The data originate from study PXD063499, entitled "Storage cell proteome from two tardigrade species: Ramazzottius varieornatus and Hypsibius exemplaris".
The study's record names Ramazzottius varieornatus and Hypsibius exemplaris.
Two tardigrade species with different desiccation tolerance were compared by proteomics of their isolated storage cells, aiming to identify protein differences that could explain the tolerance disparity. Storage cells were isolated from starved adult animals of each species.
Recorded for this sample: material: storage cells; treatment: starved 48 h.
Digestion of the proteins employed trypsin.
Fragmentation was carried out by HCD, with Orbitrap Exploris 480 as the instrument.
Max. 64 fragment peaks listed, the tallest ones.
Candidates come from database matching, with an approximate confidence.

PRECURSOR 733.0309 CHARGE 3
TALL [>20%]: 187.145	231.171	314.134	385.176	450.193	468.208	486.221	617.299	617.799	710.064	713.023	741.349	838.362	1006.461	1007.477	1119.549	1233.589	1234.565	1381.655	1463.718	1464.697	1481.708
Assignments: b11 1006.461 | b15 1481.708 | internal PTD 314.134 | y2 231.171 | b13 1233.589 | b12 1119.549 | internal PTDAT 486.221 | b13^2 617.299 | b15^2 741.349
Leading candidate: VGVDTGHGDPALNFTPTDATLV
Match confidence: 90%
Mods: none | Precursor mass error: +0.5 ppm | Share of listed intensity explained: 48% | Bond coverage: 5 of 21 | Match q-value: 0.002 | Protein's organism: Ramazzottius varieornatus | Order not fixed by the main ion series: V1-A11, F14-T15, P16-T20, L21-V22